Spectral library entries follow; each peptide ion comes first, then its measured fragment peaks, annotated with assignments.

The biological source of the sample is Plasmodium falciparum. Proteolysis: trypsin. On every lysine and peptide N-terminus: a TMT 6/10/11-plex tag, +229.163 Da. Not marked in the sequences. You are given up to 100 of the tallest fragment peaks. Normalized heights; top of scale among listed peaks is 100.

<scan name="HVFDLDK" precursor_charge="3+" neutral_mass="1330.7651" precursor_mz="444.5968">
<mz>120.081 367.228 230.170 376.275 491.302 466.297 175.119 417.245 604.385 110.071 364.699 719.412 728.391 294.217 200.164 248.180 304.161 339.233 637.235 293.188 175.156 170.121 508.191 201.122 263.102 184.118 438.303 276.207 245.091 103.054 233.652 613.364 451.173 247.196 123.117 102.055 136.075 116.071 382.258 530.329 188.159 331.217 529.862 366.224 243.133 269.124 229.167 655.247 112.087 184.073 217.096 235.108 195.087 215.139 307.186 866.482 448.739 202.107 369.652 491.266 201.148 345.196 219.654 469.183 306.118 219.148 199.180 244.149 287.135 1349.486 382.210 133.086 343.253 273.212 229.118 104.107 784.299 291.223 679.620 296.118 1155.314 408.239 398.241</mz>
<i>100 74 51 47 39 33 23 20 17 16 16 16 15 13 11 10 10 9 9 8 8 7 6 6 6 6 5 5 5 5 5 5 4 4 4 4 4 4 4 4 4 3 3 3 3 2 2 2 2 2 2 2 2 2 2 2 2 2 1 1 1 1 1 1 1 1 1 1 1 1 1 1 1 1 1 1 1 1 1 1 1 1 1</i>
<assignment>"imm(F)" "b1" "cleaved tag" "y1" "y2" "b2" "" "" "y3" "imm(H)" "b4++" "y4" "b4" "" "" "" "" "a1" "" "" "" "" "" "internal-DL-CO" "internal-FD" "b1++" "a2" "" "" "" "b2++" "b3" "" "" "" "" "" "" "" "" "" "" "" "" "" "" "" "" "" "" "" "internal-FD-CO" "" "" "b3++" "y5" "" "" "" "" "" "" "" "" "" "" "" "" "" "" "" "" "" "" "internal-DL" "" "" "" "" "" "" "" ""</assignment>
</scan>
Posterior probability: 0.98

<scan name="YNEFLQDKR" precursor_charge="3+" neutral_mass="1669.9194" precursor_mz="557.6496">
<mz>266.692 230.170 757.903 120.081 636.318 757.401 175.119 783.386 1139.555 215.126 375.248 507.276 532.376 136.076 748.891 110.071 393.233 608.323 1357.673 188.160 480.313 518.812 721.886 518.310 248.181 1356.672 640.355 896.466 102.055 244.092 376.275 755.390 367.228 639.851 515.349 630.377 247.196 248.643 721.385 365.238 176.159 112.087 551.972 175.156 101.071 165.090 158.093 358.225 741.408 391.161 324.206 231.122 1340.654 193.121 715.430 313.243 1024.528 116.071 501.289 258.179 330.269 370.717 356.720 463.307 186.124 286.139 656.325 345.197 158.136 748.391 115.087 1339.648 698.401 879.485 289.186 587.371 1285.636 1122.549 216.098 771.898 233.128 868.474 271.684 759.432 472.345 209.113 430.249 208.109 601.350 233.164 647.403 444.776 388.234 173.150 871.516 479.281 226.082 216.122 315.692 229.166</mz>
<i>100 59 54 35 34 28 24 19 15 13 13 11 11 10 10 10 9 9 8 8 7 7 7 7 7 6 6 6 6 6 5 5 5 5 5 5 5 4 4 4 4 4 4 4 4 4 4 4 3 3 3 3 3 3 3 3 3 3 3 3 3 2 2 2 2 2 2 2 2 2 2 2 2 2 2 2 2 2 2 2 2 2 2 2 2 2 2 2 2 2 2 2 2 2 2 2 2 2 2 2</i>
<assignment>"y2++" "cleaved tag" "" "imm(F)" "b3" "" "y1" "b4" "b7" "" "" "b2" "y2" "imm(Y)" "" "" "b1" "a3" "" "" "" "y6++ isotope" "" "y6++" "" "" "y8++ isotope" "b5" "imm(E)" "internal-NE" "" "a4" "" "y8++" "y2-NH3" "y3-NH3" "" "" "" "a1" "" "imm(R-NH3)" "prec-NH3+++" "" "imm(Q)" "" "y1-NH3" "" "" "internal-NEF" "y3++" "" "" "" "" "" "b6" "" "" "y2-NH3++" "" "" "" "" "" "" "" "" "" "" "" "" "" "" "" "" "" "" "internal-NE-CO" "" "" "a5" "" "" "" "" "" "" "internal-QDK" "" "y3" "y5++" "y4++" "" "y5-NH3" "a2" "internal-NE-H2O" "" "y3-NH3++" ""</assignment>
</scan>
Posterior probability: 0.99

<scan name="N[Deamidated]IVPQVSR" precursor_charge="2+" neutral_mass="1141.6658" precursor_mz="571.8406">
<mz>345.196 798.481 230.170 248.180 110.071 175.119 557.348 986.545 273.212 985.544 226.118 376.275 458.280 782.458 586.329 325.186 569.304 913.507 158.092 136.075 115.087 188.159 120.081 685.398 562.836 867.500 245.124 465.272 247.197 116.071 112.087 968.531 175.156 344.192 824.459 412.219 402.268 102.055 881.524 754.465 288.202 489.359 529.353 780.468 175.086 457.299 262.151 475.343 386.214 344.211 552.275 173.149 186.153 101.071 460.223 778.465 778.400 272.135 574.415 984.547 198.123 415.285 895.500 668.373 369.187 766.378 785.406</mz>
<i>100 85 54 43 35 32 29 22 20 18 17 16 14 14 12 11 10 10 9 8 8 8 7 7 7 7 6 5 5 4 4 4 4 4 4 3 3 3 3 3 3 3 3 3 3 3 3 3 3 2 1 1 1 1 1 1 1 1 1 1 1 1 1 1 1 1 1</i>
<assignment>"b1" "y7" "cleaved tag" "" "" "y1" "b3" "" "" "" "internal-PQ" "" "b2" "b5" "y5" "internal-VPQ" "y5-NH3" "" "y1-NH3" "" "" "" "" "y6" "prec-H2O++" "" "y2-NH3" "" "" "" "imm(R-NH3)" "" "" "y3-NH3" "" "internal-PQVS" "" "" "b6" "a5" "" "" "a3" "y7-H2O" "" "" "y2" "" "" "" "" "" "" "imm(Q)" "" "" "" "" "" "" "internal-PQ-CO" "" "" "y6-NH3" "" "" ""</assignment>
</scan>
Posterior probability: 0.99

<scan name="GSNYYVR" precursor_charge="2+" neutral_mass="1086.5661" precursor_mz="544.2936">
<mz>136.076 175.119 651.329 930.447 230.170 488.267 814.392 110.071 248.181 623.334 786.397 158.092 257.160 247.196 858.411 112.087 526.302 188.159 405.244 409.261 116.071 913.427 142.097 337.142 235.144 376.276 115.087 344.214 535.284 526.263 420.224 175.156 274.187 318.171 415.249 347.169 885.461 132.069 522.937 184.073 374.223 206.125 460.269 259.196 380.191 365.145 600.310 120.081 273.212 437.249 801.383 177.099 246.165 263.138 287.190 714.351 526.340 185.071 262.660 104.107 912.428 176.095 535.776 157.108 311.168 158.086 246.154 320.172 560.277 370.199 704.839 477.179 289.144 404.241 915.436 298.159 697.327 173.128 466.213 369.192 191.115 368.190 378.223 100.097 134.076 522.608 441.216 113.071 629.279 929.437 529.286 101.071 523.275 659.340 157.133 244.149 362.179 345.197 351.186 393.232</mz>
<i>100 82 66 57 44 37 36 30 28 22 16 14 10 9 9 9 8 8 7 7 7 7 6 5 5 5 5 5 5 5 4 4 4 4 4 4 4 4 4 4 4 4 3 3 3 3 3 3 3 3 3 3 3 3 3 3 3 3 3 3 3 3 2 2 2 2 2 2 2 1 1 1 1 1 1 1 1 1 1 1 1 1 1 1 1 1 1 1 1 1 1 1 1 1 1 1 1 1 1 1</i>
<assignment>"imm(Y)" "y1" "b4" "" "cleaved tag" "b3" "b5" "" "" "a4" "a5" "y1-NH3" "y2-NH3" "" "" "imm(R-NH3)" "" "" "" "" "" "" "" "" "internal-YV-CO" "" "" "" "prec-H2O++" "" "y3-NH3" "" "y2" "" "" "" "" "" "" "" "b2" "" "a3" "a1" "" "internal-SNY" "y4" "" "" "y3" "y6" "" "" "internal-YV" "b1" "y5" "" "" "" "" "" "" "prec-NH3++" "y1-H2O" "" "" "" "" "" "" "" "" "" "" "" "" "y5-NH3" "" "" "" "" "" "" "" "" "" "" "" "" "" "" "" "" "" "" "" "" "" "" ""</assignment>
</scan>
Posterior probability: 0.99

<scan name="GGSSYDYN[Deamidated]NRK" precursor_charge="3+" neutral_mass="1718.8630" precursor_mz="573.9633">
<mz>323.713 230.170 796.366 462.758 136.076 1074.456 110.071 248.180 376.275 490.293 289.161 782.375 381.227 315.199 518.277 781.875 489.296 681.810 175.119 681.338 431.245 629.393 646.419 358.224 653.343 768.385 323.212 188.159 515.349 336.703 560.275 724.380 344.212 454.245 977.438 183.055 773.368 277.165 266.691 744.419 271.151 287.191 372.712 959.423 247.196 536.741 175.156 567.250 158.092 185.071 472.269 500.266 767.379 272.135 1002.471 254.124 102.055 294.188 320.174 112.087 1407.611 372.220 313.243 698.364 101.071 746.355 745.855 663.328 931.433 525.334 473.266 246.156 262.660 306.685 145.061 403.249 229.118 523.237 415.249 1405.611 251.102 659.345 259.196</mz>
<i>100 36 29 25 21 17 14 13 12 11 10 10 10 9 6 5 5 4 4 4 4 3 3 3 3 3 3 3 3 3 3 3 3 3 3 2 2 2 2 2 2 2 2 2 2 2 2 2 2 2 2 2 2 2 2 1 1 1 1 1 1 1 1 1 1 1 1 1 1 1 1 1 1 1 1 1 1 1 1 1 1 1 1</i>
<assignment>"y3++" "cleaved tag" "b6" "y5++" "imm(Y)" "b8" "" "" "y1" "" "" "" "y4++" "y3-NH3++" "b4" "" "" "" "" "b5" "b3" "y3-NH3" "y3" "" "a5" "" "" "" "y2-NH3" "" "" "" "b2" "y5-NH3++" "" "" "" "" "y2++" "y4-NH3" "internal-NR" "b1" "y4-NH3++" "b7" "" "" "" "" "" "" "" "b4-H2O" "" "" "" "" "" "" "" "imm(R-NH3)" "" "" "" "" "" "" "" "b5-H2O" "a7" "" "" "" "" "" "internal-GS" "a3" "" "" "" "" "internal-SY" "" "a1"</assignment>
</scan>
Posterior probability: 0.99